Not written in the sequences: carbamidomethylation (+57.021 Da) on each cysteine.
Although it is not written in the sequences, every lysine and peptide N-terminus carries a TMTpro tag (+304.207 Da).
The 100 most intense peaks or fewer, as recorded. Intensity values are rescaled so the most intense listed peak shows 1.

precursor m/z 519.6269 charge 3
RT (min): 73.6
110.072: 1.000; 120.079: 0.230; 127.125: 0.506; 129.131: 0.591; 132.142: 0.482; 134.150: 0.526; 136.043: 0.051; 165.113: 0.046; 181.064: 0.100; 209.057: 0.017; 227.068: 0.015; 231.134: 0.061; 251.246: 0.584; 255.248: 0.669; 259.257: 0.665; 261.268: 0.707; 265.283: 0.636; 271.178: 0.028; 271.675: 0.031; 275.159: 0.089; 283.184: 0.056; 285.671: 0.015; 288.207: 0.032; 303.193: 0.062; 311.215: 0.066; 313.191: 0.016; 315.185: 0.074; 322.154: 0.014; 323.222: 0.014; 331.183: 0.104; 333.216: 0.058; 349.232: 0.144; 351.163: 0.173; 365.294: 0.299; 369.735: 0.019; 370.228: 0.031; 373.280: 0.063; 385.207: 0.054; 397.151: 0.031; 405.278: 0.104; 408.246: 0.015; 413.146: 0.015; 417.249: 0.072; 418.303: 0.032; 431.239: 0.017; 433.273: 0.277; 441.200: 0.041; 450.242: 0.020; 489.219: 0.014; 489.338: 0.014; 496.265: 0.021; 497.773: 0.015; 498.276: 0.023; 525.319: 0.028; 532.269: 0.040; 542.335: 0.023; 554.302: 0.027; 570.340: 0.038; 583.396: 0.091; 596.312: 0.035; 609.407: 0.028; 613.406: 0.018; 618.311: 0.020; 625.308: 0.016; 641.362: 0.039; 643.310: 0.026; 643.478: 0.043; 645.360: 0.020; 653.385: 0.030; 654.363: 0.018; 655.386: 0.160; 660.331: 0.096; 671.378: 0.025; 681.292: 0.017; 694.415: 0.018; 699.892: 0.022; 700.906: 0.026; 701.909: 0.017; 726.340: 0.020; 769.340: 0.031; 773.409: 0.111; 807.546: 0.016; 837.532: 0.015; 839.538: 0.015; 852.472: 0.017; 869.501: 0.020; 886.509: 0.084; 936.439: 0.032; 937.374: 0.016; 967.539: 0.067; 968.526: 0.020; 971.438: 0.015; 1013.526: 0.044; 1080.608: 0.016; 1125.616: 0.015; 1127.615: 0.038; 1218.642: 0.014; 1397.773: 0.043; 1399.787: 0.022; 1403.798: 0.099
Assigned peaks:
| m/z | ion |
|---|---|
| 110.072 | immonium H |
| 127.125 | reporter |
| 129.131 | reporter |
| 132.142 | reporter |
| 134.150 | reporter |
| 271.178 | y2-NH3 |
| 285.671 | b2++ |
| 288.207 | y2 |
| 322.154 | y5-NH3++ |
| 405.278 | a1 |
| 417.249 | y3 |
| 433.273 | b1 |
| 532.269 | y4 |
| 542.335 | a2 |
| 554.302 | y9-NH3++ |
| 570.340 | b2 |
| 643.310 | y5-NH3 |
| 654.363 | b3-NH3 |
| 660.331 | y5 |
| 671.378 | b3 |
| 773.409 | y6 |
| 886.509 | y7 |
What it could be:
#1 QHTLLQDELR [firm]
Chemical formula: C61[13C]7H114N18[15N]2O21
Precursor mass error: -3.5 ppm
Share of listed intensity explained: 39%
Bonds covered: 8 of 9
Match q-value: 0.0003
Source protein: Rho guanine nucleotide exchange factor 2 (Arhgef2, G3HGA3)
Species: Cricetulus griseus
Measured neutral mass: 1555.859 Da

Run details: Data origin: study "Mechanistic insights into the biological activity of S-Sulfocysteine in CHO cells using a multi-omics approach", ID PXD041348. Origin (species): Cricetulus griseus. The sample: run type: fraction series; strain: CHO-K1 GS; material: cells; extract: tryptic peptides, high pH reversed-phase fraction; fraction: fraction 2. The sample was digested using trypsin. For these measurements the instrument was timsTOF Pro.